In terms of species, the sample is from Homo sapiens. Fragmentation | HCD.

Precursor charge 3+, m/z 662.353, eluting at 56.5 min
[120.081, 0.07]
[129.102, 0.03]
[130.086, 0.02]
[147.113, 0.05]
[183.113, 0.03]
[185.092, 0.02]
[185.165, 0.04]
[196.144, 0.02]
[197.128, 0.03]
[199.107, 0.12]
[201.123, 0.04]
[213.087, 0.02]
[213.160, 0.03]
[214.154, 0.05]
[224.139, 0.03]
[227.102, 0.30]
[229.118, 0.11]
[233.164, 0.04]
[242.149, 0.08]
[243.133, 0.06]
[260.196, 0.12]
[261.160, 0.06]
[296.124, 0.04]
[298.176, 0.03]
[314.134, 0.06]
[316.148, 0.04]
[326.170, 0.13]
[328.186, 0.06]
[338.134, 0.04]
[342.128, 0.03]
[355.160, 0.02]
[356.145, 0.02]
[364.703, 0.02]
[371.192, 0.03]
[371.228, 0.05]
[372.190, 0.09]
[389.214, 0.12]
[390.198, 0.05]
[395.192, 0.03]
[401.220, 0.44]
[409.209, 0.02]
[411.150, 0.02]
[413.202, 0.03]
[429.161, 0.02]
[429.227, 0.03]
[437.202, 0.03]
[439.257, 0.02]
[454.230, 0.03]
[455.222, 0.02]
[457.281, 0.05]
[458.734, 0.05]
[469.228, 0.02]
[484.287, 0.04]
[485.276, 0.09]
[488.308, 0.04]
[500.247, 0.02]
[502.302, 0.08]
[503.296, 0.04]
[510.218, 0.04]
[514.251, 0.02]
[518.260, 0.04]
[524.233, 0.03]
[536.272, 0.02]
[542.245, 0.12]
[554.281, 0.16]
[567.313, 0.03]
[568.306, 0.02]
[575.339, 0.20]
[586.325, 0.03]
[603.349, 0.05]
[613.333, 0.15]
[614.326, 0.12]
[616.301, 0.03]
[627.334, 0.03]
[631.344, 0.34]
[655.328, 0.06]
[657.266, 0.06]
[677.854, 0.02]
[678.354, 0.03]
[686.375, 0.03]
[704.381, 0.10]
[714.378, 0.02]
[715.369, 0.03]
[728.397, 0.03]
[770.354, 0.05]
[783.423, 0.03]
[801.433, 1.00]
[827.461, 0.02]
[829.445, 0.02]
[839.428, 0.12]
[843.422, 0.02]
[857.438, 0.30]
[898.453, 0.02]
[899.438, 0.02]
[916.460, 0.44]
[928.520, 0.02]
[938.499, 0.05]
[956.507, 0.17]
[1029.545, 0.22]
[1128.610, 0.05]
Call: QLFLEPEVLDPESVELK
Reliability: 0.99
Molecular formula: C91H145N19O30
Calculated mass: 1984.0405 Da
Share of listed intensity explained: 85%
Backbone bonds with an ion: 14 of 16
Protein match: Flap endonuclease 1 (FEN1, P39748)
Protein positions: 281-297
Species: Homo sapiens
Neutral mass: 1984.037 Da
Identified fragments:
y1 +K: 147.113
y2 +L: 260.196
y4 +VE: 488.308
y5 +S: 575.339
y6 +E: 704.381
y7 +P: 801.433
y7++: 401.220
y8 +D: 916.460
y8++: 458.734
y9 +L: 1029.545
y10 +V: 1128.610
y12++ +PE: 677.854
b2 +QL: 242.149
b3 +F: 389.214
b4 +L: 502.302
b5 +E: 631.344
b6 +P: 728.397
b7 +E: 857.438
b8 +V: 956.507
y1-H2O: 129.102
y1-NH3: 130.086
y3-H2O: 371.228
y6-H2O: 686.375
y7-H2O: 783.423
y8-H2O: 898.453
y8-NH3: 899.438
b2-H2O: 224.139
b3-NH3: 372.190
b4-H2O: 484.287
b4-NH3: 485.276
b5-H2O: 613.333
b7-H2O: 839.428
b8-H2O: 938.499
a2: 214.154
a5: 603.349
a7: 829.445
internal DP-CO: 185.092
internal VL-CO: 185.165
internal EP-CO: 199.107
internal EV-CO: 201.123
internal DP: 213.087
internal VL: 213.160
internal EP: 227.102
internal EV: 229.118
internal LF-CO: 233.164
internal LE: 243.133
internal LF: 261.160
internal PES-H2O: 296.124
internal PES: 314.134
internal ESV: 316.148
internal PEV: 326.170
internal VLD: 328.186
internal EPE-H2O: 338.134
internal DPE: 342.128
internal EPE: 356.145
internal PESV: 413.202
internal DPES: 429.161
internal PEVL: 439.257
internal LEPE: 469.228
internal PESVE: 542.245
internal PEVLD: 554.281
internal PESVEL: 655.328
imm. F: 120.081
y12++ M+1: 678.354